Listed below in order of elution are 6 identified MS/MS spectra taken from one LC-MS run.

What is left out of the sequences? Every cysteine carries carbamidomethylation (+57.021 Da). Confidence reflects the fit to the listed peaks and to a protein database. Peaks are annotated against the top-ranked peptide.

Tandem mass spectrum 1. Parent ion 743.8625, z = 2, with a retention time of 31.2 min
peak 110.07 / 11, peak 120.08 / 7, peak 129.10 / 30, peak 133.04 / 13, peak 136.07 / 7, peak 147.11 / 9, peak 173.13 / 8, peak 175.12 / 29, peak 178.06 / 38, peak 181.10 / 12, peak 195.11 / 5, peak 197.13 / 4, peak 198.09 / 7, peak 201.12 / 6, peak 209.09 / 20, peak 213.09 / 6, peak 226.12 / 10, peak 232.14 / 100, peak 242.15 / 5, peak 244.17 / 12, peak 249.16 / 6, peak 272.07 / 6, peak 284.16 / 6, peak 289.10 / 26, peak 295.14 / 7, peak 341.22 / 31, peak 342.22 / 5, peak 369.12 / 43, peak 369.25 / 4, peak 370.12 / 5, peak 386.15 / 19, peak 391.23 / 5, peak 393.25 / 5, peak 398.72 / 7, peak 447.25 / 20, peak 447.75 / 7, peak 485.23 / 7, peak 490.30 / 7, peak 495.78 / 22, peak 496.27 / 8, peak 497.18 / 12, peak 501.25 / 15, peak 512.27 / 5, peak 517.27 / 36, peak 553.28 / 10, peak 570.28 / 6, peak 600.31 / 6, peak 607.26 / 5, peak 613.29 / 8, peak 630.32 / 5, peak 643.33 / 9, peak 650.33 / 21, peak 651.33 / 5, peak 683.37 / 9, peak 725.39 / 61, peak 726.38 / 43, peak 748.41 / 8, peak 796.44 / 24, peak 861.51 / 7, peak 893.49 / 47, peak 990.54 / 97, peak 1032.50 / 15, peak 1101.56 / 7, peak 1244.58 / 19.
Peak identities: 990.54 = y9 | 893.49 = y8 | 369.12 = b3 | 341.22 = y3 | 129.10 = y1-H2O | 796.44 = y7 | 495.78 = y9++ | 650.33 = int. PPPVVC | 209.09 = b2 | 447.25 = y8++ | 386.15 = int. PCQ | 501.25 = y4 | 133.04 = imm. C(cam) | 181.10 = a2 | 244.17 = y2 | 497.18 = b4 | 553.28 = int. PPVVC | 147.11 = y1 | 398.72 = y7++ | 600.31 = y5
Likeliest peptide: (-17.03)-QPCQPPPVVCPPK
Confidence: confident, 99%
Next best: none found

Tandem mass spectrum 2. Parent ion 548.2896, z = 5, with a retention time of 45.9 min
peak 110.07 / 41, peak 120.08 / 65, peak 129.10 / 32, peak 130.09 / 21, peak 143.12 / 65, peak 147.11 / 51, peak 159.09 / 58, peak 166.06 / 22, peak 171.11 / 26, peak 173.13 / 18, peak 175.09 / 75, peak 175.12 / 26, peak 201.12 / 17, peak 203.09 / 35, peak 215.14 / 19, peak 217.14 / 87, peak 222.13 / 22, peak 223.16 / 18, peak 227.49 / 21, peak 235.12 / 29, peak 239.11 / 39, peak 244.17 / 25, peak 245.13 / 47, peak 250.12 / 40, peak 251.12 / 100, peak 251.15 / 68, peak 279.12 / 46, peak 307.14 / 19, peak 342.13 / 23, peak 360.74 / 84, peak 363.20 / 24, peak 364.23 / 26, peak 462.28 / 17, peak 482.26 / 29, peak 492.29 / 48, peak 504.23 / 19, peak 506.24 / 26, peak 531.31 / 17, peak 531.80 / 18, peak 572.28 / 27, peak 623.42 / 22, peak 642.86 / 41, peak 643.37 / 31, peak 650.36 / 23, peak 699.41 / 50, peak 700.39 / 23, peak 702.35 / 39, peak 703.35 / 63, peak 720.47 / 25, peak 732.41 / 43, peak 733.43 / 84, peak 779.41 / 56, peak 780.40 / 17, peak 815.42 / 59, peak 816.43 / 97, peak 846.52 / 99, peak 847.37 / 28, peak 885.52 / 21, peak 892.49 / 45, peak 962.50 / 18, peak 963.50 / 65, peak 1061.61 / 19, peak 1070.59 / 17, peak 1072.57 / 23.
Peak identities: 360.74 = y6++ | 143.12 = a2 | 120.08 = imm. F | 159.09 = imm. W | 147.11 = y1 | 110.07 = imm. H | 129.10 = y1-H2O | 171.11 = b2 | 506.24 = int. PDHGV | 364.23 = int. HLL | 244.17 = a3 | 720.47 = y6 | 650.36 = b6 | 342.13 = int. PED | 623.42 = y5 | 130.09 = y1-NH3 | 1061.61 = y9 | 962.50 = y17-NH3++ | 780.40 = b7-NH3
Likeliest peptide: AVTHIQFTSWPDHGVPEDPHLLLK
Confidence: probable, 90%
Next best: none found

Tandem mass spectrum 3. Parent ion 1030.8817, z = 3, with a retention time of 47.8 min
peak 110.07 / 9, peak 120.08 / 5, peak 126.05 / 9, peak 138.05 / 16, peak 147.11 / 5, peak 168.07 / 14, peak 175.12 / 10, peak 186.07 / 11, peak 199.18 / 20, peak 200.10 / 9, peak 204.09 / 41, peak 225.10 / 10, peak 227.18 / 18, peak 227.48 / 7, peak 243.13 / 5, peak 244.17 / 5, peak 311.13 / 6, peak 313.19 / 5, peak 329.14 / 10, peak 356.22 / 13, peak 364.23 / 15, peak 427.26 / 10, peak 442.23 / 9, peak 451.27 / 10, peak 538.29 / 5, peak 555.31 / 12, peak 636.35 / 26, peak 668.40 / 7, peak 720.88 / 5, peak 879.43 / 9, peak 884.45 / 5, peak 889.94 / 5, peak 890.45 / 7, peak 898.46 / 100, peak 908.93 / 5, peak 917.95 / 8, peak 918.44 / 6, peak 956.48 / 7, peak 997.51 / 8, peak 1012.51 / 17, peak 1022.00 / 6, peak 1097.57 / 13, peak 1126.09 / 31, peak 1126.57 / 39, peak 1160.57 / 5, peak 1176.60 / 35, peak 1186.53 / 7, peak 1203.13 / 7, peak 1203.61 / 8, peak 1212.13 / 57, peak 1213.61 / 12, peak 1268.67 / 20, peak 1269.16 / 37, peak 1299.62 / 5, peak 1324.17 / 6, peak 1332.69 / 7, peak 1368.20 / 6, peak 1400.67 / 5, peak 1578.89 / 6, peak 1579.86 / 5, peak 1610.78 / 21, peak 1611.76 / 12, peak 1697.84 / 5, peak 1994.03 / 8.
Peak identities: 898.46 = y15++ | 1212.13 = y22++ | 1269.16 = b24-NH3++ | 1176.60 = y21++ | 1126.09 = y20++ | 636.35 = y5 | 199.18 = a2 | 1268.67 = y23++ | 227.18 = b2 | 1012.51 = y17++ | 356.22 = b3 | 1097.57 = y19++ | 555.31 = b5 | 427.26 = b4 | 225.10 = int. SH | 175.12 = y1 | 329.14 = int. EAQ | 442.23 = int. LEAQ | 110.07 = imm. H | 200.10 = int. AQ | 1203.61 = y22-NH3++ | 668.40 = b6 | 1332.69 = y24++ | 890.45 = y15-NH3++ 13C | 311.13 = int. EAQ-H2O | 1324.17 = y24-NH3++ | 1368.20 = y25++ | 538.29 = b5-NH3 | 243.13 = int. LE | 313.19 = int. AQI | 889.94 = y15-NH3++
Likeliest peptide: LLEAQIATGGIIDPEESHRLPVDVAYQR
Confidence: probable, 90%
Next best: none found

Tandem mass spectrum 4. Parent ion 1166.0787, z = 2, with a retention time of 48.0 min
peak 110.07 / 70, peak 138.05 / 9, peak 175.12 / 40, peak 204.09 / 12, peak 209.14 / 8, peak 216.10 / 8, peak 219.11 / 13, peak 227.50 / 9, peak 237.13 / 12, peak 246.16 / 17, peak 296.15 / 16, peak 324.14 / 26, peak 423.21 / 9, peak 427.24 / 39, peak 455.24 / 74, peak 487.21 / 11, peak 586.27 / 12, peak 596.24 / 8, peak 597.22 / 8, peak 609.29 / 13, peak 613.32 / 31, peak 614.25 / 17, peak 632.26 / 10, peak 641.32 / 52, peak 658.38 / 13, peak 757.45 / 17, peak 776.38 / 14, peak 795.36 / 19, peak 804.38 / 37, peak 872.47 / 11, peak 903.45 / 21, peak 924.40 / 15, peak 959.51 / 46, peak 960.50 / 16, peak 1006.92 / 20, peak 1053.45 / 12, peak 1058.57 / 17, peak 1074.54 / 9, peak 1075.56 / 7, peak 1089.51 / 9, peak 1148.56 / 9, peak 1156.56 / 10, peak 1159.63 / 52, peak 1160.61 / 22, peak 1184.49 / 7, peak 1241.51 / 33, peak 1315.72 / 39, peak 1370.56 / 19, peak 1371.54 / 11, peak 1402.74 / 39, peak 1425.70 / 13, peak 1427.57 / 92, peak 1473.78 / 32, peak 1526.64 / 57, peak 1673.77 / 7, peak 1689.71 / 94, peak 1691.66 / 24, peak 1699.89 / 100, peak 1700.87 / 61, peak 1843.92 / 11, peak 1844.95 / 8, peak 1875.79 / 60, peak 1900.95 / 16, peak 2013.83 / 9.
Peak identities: 1699.89 = y16 | 1159.63 = y10 | 959.51 = y8 | 175.12 = y1 | 1402.74 = y13 | 1315.72 = y12 | 1473.78 = y14 | 1058.57 = y9 | 757.45 = y6 | 614.25 = b8-H2O | 1900.95 = y19 | 658.38 = y5 | 1843.92 = y18 | 872.47 = y7 | 632.26 = b8 | 216.10 = b3 | 1673.77 = b19
Likeliest peptide: AGSQSGGSPEASGVTVSDVQELIR
Confidence: confident, 99%
Next best: none found

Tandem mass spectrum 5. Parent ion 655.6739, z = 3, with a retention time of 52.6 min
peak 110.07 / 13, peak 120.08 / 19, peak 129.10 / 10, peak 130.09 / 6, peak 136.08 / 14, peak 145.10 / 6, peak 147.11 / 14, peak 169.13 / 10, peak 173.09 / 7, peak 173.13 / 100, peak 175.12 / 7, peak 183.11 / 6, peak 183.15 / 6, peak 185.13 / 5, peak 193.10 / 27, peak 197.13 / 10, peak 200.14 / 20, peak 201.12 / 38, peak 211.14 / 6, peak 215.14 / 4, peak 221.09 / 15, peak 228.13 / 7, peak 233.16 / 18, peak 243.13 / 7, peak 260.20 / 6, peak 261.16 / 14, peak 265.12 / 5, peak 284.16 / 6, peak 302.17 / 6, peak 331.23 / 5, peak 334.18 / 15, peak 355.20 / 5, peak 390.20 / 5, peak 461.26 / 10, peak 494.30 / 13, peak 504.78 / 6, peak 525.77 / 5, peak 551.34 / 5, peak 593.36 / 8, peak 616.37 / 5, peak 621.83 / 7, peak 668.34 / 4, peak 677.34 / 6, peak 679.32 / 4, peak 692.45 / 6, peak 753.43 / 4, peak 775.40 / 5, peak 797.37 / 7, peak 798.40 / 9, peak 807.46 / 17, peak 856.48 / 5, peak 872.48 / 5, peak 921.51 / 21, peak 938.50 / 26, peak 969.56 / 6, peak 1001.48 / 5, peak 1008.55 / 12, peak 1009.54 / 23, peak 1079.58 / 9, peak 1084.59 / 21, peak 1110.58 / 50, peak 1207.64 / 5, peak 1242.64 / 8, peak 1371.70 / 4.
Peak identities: 193.10 = a2 | 921.51 = y9 | 120.08 = imm. F | 334.18 = b3 | 221.09 = b2 | 136.08 = imm. Y | 147.11 = y1 | 110.07 = imm. H | 1008.55 = y10 | 461.26 = y9++ | 129.10 = y1-H2O | 1079.58 = y11 | 1242.64 = y12 | 621.83 = y12++ | 130.09 = y1-NH3 | 677.34 = y13-H2O++ | 504.78 = y10++ | 616.37 = y6 | 390.20 = int. FLE | 1371.70 = y13 | 753.43 = y7
Likeliest peptide: GYIFLEYASPAHALDAVK
Confidence: confident, 99%
Next best: none found
Looks chimeric with: TVTAMDVVYALK/2 at m/z 655.86, with 201.12 = b2 | 260.20 = y2 | 302.17 = b3 | 331.23 = y3 | 494.30 = y4 | 593.36 = y5 | 807.46 = y7 | 938.50 = y8 | 1009.54 = y9 | 1110.58 = y10

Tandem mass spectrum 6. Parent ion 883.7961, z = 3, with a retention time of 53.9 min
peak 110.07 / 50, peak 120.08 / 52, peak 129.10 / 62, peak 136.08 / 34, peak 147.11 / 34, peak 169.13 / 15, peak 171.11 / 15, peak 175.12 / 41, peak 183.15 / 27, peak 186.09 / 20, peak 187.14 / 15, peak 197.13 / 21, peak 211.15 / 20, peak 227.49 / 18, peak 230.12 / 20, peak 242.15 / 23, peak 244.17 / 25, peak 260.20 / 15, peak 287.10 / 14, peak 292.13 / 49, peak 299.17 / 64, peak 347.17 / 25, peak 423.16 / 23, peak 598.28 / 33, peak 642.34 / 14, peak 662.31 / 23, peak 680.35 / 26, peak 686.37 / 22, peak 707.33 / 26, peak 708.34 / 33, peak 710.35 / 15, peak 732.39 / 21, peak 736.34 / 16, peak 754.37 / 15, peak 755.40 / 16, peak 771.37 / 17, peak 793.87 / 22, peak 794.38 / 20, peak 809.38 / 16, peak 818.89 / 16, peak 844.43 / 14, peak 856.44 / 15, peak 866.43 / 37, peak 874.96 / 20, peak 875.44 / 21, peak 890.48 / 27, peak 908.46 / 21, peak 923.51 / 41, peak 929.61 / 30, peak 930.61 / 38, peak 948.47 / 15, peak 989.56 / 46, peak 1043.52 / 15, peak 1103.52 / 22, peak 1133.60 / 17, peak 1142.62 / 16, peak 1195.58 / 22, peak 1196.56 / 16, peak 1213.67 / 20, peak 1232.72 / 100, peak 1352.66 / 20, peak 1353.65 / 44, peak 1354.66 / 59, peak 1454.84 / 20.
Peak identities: 129.10 = y1-H2O | 110.07 = imm. H | 866.43 = b16-H2O++ | 147.11 = y1 | 598.28 = b11++ | 662.31 = b12++ | 1195.58 = b11 | 875.44 = b16++ | 1454.84 = y13 | 1213.67 = y11 | 818.89 = b15++ | 754.37 = b14++ | 710.35 = b13-NH3++ | 260.20 = y2
Likeliest peptide: KLDGEASDLHEQIAELQAQIAELK
Confidence: probable, 90%
Next best: none found

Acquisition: The sample was sourced from Bos taurus. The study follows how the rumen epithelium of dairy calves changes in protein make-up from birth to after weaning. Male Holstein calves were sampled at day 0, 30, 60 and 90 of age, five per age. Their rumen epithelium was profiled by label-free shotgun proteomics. The sample: strain: Holstein; material: rumen epithelium. Digestion was done with trypsin. MS/MS on Q Exactive HF, fragmentation by HCD.